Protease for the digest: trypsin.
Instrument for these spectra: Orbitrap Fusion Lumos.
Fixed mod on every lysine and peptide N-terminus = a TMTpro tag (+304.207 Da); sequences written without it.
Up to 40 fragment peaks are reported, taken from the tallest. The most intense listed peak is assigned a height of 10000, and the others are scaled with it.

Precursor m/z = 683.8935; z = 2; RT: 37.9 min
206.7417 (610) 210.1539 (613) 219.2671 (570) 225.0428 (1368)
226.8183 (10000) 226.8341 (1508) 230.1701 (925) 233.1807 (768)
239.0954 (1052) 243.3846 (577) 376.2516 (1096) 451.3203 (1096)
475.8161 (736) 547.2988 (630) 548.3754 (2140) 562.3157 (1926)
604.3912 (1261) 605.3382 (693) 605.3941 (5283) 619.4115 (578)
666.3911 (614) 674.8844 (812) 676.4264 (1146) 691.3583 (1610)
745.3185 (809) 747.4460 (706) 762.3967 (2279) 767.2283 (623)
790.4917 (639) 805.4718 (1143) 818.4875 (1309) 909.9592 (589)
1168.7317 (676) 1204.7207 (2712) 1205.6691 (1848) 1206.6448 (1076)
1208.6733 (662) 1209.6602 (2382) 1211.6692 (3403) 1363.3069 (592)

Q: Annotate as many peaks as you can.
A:
605.3941,y3
762.3967,b5
562.3157,b3
691.3583,b4
676.4264,y4
805.4718,y5
451.3203,y1
376.2516,b1
674.8844,prec-H2O^2+

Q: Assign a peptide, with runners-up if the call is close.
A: AADEAPGK - 99%

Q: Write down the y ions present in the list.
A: y1, y3, y4 and y5.

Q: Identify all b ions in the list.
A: b1, b3, b4 and b5.